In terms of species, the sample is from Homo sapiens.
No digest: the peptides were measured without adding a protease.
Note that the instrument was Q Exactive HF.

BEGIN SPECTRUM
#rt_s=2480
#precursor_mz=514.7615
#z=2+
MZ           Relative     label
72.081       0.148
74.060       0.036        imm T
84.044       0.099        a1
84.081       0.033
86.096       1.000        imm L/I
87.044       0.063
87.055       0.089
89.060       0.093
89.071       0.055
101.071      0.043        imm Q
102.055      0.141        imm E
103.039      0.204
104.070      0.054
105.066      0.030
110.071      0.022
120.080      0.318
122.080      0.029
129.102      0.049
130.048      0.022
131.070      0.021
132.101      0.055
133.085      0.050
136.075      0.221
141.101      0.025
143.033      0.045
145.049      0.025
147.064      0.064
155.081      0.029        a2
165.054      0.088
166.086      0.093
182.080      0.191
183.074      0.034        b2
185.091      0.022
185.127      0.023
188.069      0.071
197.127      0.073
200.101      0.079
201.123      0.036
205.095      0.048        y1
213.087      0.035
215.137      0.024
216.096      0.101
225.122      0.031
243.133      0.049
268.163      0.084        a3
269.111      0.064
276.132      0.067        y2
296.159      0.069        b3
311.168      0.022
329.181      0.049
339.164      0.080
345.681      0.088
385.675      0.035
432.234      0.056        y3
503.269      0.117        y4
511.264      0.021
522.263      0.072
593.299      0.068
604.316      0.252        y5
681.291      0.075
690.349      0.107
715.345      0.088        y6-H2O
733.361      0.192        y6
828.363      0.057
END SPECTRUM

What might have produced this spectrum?
[Gln->pyro-Glu]-QAIETARAW - firm